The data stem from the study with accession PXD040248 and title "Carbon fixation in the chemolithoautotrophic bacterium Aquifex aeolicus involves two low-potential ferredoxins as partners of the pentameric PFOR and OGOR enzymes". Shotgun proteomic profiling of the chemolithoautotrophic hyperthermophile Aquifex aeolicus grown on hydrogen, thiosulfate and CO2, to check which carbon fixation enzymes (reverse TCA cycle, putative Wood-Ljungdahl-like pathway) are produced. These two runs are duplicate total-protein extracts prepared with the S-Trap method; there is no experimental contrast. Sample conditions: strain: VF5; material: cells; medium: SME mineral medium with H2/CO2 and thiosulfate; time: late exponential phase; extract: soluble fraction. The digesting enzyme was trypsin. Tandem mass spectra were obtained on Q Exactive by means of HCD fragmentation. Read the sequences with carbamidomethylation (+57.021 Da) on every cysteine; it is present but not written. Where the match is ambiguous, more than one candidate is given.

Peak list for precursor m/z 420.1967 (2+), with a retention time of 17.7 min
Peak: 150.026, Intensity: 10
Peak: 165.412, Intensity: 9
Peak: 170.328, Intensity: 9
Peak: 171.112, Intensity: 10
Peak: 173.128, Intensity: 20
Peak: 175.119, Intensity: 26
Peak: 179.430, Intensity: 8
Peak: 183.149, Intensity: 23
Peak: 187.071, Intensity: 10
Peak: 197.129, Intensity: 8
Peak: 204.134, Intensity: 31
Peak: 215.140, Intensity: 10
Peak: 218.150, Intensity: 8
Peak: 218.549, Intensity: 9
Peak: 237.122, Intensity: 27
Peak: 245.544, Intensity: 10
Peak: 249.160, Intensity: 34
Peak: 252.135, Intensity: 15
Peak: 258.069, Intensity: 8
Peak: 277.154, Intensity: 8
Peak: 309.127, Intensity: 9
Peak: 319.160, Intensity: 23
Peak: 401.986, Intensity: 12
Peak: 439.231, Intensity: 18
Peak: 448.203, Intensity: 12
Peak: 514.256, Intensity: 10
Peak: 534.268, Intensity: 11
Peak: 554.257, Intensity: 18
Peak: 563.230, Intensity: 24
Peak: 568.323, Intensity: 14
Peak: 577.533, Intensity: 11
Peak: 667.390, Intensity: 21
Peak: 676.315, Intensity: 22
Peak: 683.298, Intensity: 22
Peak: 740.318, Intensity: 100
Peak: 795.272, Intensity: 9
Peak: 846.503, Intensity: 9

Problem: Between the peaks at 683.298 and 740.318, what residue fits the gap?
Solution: With a residue mass of 57.021, glycine (G) matches the gap of 57.020.

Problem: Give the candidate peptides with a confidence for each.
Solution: VGEDTYR (very high)

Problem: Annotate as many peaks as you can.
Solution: 175.119 y1; 439.231 y3; 554.257 y4; 683.298 y5; 740.318 y6

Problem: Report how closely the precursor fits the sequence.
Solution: Against the calculated m/z of 420.1983, the error is -3.9 ppm.

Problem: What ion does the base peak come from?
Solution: m/z 740.318 is due to y6, that is, the last 6 residues (GEDTYR), charge 1+.